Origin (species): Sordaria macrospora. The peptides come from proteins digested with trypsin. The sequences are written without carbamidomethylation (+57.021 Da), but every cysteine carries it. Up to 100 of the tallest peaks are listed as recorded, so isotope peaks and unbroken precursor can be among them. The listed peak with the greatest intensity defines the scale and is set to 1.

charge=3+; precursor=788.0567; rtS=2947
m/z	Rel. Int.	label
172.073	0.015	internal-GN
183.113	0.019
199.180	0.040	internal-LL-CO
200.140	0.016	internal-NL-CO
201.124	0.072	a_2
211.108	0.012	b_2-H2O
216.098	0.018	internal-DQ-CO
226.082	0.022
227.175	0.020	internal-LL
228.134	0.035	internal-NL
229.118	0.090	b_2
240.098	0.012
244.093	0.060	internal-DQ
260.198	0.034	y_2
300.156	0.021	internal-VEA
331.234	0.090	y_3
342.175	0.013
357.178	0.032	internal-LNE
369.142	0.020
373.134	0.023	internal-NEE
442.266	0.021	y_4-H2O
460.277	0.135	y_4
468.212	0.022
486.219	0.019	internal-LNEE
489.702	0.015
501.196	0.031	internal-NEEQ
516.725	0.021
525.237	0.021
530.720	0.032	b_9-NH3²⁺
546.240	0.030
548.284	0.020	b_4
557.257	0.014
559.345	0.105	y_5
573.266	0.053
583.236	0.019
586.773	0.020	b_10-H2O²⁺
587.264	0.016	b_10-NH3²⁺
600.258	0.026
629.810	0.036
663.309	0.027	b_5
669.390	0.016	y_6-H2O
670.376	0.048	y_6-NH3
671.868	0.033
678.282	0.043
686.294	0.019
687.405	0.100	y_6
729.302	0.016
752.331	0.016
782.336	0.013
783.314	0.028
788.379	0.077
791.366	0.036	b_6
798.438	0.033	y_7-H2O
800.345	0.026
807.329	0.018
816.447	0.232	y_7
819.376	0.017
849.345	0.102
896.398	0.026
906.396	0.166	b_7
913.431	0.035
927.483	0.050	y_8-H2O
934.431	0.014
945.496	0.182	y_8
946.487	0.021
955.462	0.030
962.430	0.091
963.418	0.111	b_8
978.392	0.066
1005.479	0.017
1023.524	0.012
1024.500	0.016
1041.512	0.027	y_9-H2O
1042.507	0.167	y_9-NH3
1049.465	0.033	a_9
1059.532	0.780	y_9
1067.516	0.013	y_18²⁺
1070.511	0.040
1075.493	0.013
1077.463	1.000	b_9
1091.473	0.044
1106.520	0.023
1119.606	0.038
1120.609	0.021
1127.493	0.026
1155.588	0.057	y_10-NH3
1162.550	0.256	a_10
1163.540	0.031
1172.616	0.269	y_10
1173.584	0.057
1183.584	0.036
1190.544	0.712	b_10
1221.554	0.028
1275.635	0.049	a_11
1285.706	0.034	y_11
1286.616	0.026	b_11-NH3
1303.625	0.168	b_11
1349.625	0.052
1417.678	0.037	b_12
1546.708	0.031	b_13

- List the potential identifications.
  VEYRDQDGNLLNEEQVEALK [99%]

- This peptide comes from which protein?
  dolichyl-phosphate-mannose--protein mannosyltransferase (SMACR_06805, A0A8S8ZM15), residues 843 to 862.

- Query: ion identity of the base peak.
  Ion: b_9. m/z: 1077.463. Corresponds to the first 9 residues (VEYRDQDGN), charge 1+.

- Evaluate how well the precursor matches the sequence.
  The deviation from the calculated m/z of 788.0556 is +1.5 ppm.